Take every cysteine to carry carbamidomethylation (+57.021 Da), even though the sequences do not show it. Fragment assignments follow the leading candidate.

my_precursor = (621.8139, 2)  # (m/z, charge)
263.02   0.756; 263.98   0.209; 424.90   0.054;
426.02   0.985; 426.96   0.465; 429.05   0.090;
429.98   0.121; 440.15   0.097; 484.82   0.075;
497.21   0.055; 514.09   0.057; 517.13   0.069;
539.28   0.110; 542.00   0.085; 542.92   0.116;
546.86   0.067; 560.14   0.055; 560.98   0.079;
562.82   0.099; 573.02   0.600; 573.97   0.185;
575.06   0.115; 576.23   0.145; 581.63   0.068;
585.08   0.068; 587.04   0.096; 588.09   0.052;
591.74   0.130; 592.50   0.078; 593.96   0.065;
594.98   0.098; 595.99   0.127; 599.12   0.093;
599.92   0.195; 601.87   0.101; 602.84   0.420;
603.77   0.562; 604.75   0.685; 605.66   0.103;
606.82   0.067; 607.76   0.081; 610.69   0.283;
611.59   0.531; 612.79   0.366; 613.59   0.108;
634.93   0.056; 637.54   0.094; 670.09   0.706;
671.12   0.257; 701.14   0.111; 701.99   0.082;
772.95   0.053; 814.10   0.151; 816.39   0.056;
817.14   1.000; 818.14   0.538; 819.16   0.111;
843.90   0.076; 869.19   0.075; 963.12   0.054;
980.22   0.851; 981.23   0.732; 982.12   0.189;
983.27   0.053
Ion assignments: 263.02 -> y2 +PF, 426.02 -> y3 +Y, 573.02 -> y4 +F, 701.14 -> y6 +GA, 814.10 -> y7 +L, 429.05 -> b3 +WIE, 542.00 -> b4 +L, 599.12 -> b5 +G, 670.09 -> b6 +A, 817.14 -> b7 +F, 980.22 -> b8 +Y, 514.09 -> a4, 573.97 -> y4 isotope, 671.12 -> b6 isotope, 818.14 -> b7 isotope
Match: WIELGAFYPF, fairly confident
Mods: none
Calculated mass: 1241.6121 Da
Precursor error: +0.9 ppm
Explained intensity: 45%
Backbone bonds with an ion: 6 of 9
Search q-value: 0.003
Neutral mass: 1241.613 Da
Termini: one end was not made by the enzyme
Residues the ladder does not order: W1-E3, P9-F10

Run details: The digest was prepared with trypsin. The technique used to fragment the peptides was CID. Low-resolution MS/MS; allow 0.5 m/z on fragment masses.